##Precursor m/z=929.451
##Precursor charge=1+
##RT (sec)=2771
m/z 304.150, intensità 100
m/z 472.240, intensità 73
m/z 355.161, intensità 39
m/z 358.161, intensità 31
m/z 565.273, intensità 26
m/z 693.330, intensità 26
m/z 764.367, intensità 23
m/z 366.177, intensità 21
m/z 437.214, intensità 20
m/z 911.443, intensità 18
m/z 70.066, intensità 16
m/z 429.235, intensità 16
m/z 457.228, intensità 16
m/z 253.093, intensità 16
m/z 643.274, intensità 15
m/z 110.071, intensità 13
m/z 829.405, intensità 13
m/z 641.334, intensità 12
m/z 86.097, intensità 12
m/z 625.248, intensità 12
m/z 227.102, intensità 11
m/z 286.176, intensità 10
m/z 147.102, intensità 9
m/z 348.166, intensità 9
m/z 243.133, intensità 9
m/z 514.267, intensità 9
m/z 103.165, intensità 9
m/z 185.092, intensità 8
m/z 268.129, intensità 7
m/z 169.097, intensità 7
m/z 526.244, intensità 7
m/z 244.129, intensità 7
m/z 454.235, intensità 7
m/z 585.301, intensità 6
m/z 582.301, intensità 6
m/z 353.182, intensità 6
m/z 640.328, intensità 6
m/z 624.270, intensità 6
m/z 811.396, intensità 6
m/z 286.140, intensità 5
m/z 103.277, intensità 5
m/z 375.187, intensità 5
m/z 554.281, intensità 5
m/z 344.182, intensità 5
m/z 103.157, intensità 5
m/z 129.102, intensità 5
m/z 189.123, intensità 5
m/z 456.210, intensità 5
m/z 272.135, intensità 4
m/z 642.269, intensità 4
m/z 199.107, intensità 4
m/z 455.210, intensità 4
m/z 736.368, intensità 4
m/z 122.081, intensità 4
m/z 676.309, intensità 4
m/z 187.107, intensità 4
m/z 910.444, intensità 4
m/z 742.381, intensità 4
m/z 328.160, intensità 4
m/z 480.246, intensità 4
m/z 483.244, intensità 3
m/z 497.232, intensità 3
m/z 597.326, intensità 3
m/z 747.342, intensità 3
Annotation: 253.09 is b_2 +HD, 366.18 is b_3 +I, 437.21 is b_4 +A, 565.27 is b_5 +Q, 693.33 is b_6 +Q, 764.37 is b_7 +A, 676.31 is b_6-NH3, 747.34 is b_7-NH3, 736.37 is a_7, 911.44 is prec-H2O, 328.16 is AQQ internal, 86.10 is immonium L/I, 110.07 is immonium H
Ranked matches:
1) HDIAQQAF, almost certain
Modifications: none | Calculated mass: 928.4403 Da | Cleavages seen: 6 of 7 | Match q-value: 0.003
Further peaks fit a co-eluting peptide: IEDVPAPST (1+), giving 243.13 is b_2, 304.15 is y_3, 358.16 is b_3, 375.19 is y_4, 457.23 is b_4, 472.24 is y_5, 554.28 is b_5

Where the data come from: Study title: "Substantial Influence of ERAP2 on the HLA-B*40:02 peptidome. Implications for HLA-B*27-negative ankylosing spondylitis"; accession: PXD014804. Organism(s): Homo sapiens. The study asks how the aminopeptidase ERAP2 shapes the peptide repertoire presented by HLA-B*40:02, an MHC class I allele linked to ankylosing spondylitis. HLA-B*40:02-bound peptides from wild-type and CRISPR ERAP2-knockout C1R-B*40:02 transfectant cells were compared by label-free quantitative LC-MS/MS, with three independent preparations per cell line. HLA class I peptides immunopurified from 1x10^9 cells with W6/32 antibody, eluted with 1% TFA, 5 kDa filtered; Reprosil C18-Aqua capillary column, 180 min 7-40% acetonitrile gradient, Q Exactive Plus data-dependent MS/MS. Conditions of this sample: strain: HMy2.C1R transfected with HLA-B*40:02; material: B lymphoblastoid cells; extract: HLA class I-bound peptides (W6/32 immunoaffinity, acid elution). Protease digestion: not performed. The experiment used HCD for fragmentation.